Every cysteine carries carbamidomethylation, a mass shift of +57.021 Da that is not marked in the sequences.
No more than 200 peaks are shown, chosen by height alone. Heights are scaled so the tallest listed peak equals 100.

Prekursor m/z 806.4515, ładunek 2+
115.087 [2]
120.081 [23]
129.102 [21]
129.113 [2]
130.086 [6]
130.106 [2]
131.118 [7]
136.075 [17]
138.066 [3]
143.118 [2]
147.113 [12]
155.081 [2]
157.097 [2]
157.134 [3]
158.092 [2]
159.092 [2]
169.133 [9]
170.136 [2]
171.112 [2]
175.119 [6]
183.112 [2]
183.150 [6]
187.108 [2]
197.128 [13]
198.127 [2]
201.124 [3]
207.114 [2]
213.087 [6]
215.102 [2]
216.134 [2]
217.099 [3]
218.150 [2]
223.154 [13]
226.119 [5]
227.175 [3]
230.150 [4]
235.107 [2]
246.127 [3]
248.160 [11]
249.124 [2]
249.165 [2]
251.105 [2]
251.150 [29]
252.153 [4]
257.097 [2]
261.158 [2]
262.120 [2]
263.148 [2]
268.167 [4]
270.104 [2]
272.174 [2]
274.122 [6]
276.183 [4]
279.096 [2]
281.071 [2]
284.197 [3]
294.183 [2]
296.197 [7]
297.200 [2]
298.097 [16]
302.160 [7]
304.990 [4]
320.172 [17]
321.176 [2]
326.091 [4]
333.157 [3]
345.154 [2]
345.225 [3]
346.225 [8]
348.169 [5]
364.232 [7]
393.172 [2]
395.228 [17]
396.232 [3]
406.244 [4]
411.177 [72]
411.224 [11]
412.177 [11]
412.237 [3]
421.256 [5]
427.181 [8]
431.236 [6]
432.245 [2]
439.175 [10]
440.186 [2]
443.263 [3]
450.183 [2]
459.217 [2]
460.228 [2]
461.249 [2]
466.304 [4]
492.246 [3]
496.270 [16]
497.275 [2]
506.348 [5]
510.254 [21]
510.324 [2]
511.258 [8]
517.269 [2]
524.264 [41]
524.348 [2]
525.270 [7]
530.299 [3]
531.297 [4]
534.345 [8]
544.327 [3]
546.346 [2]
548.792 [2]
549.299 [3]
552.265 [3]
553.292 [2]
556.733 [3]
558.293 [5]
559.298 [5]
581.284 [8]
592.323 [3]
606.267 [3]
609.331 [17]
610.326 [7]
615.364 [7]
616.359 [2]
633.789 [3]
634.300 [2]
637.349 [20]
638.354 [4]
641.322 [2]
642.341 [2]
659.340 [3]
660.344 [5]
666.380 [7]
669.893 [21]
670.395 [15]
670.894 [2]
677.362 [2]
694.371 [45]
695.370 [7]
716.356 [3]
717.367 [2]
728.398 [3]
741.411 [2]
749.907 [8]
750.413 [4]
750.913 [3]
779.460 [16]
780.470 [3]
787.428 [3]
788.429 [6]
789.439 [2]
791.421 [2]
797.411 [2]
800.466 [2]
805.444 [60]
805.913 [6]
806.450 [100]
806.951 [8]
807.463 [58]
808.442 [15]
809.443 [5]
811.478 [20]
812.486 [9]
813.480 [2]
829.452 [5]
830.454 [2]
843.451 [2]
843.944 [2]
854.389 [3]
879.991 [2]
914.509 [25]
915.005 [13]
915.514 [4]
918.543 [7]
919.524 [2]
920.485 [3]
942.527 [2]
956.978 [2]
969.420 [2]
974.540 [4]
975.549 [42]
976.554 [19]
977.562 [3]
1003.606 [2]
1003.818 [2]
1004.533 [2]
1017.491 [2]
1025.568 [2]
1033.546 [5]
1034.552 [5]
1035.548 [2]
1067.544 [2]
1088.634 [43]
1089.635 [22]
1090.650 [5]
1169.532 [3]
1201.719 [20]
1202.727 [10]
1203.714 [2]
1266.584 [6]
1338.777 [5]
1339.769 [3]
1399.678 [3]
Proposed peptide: ICHLLGIPVVDFTK (0.99)
Theoretical neutral mass: 1610.8854 Da; Mass error: +1.9 ppm; Intensity explained: 57%; Bond coverage: 10 of 13
Interpreted peaks: 147.11 (y1); 248.16 (y2); 395.23 (y3); 510.25 (y4); 975.55 (y9); 1088.63 (y10); 1201.72 (y11); 1338.78 (y12); 669.89 (y12²⁺); 749.91 (y13²⁺); 274.12 (b2); 411.18 (b3); 524.26 (b4); 637.35 (b5); 694.37 (b6); 129.10 (y1-H2O); 130.09 (y1-NH3); 230.15 (y2-H2O); 492.25 (y4-H2O); 787.43 (y7-H2O); 393.17 (b3-H2O); 246.13 (a2); 496.27 (a4); 666.38 (a6); 806.45 (prec²⁺); 143.12 (LG-CO internal); 169.13 (PV-CO internal); 171.11 (LG internal); 187.11 (VD-CO internal); 197.13 (PV internal); 215.10 (VD internal); 223.15 (HL-CO internal); 227.18 (LL internal); 249.12 (FT internal); 251.15 (HL internal); 268.17 (GIP internal); 270.10 (CH-CO internal); 284.20 (LLG internal); 296.20 (PVV internal); 298.10 (CH internal); 364.23 (HLL internal); 411.22 (PVVD internal); 421.26 (HLLG internal); 558.29 (PVVDF internal); 659.34 (PVVDFT internal); 120.08 (imm F); 130.11 (y1-H2O M+1); 170.14 (PV-CO internal M+1); 249.17 (y2 M+1); 252.15 (HL internal M+1); 297.20 (PVV internal M+1); 396.23 (y3 M+1); 412.18 (b3 M+1); 497.28 (a4 M+1); 511.26 (y4 M+1); 525.27 (b4 M+1); 638.35 (b5 M+1); 670.40 (y12²⁺ M+1); 670.89 (y12²⁺ M+2); 695.37 (b6 M+1); 750.41 (y13²⁺ M+1); 750.91 (y13²⁺ M+2); 806.95 (prec²⁺ M+1); 976.55 (y9 M+1); 977.56 (y9 M+2); 1089.64 (y10 M+1); 1202.73 (y11 M+1); 1339.77 (y12 M+1)

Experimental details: The enzyme used for digestion was trypsin. Instrument = Q Exactive HF-X; fragmentation = HCD.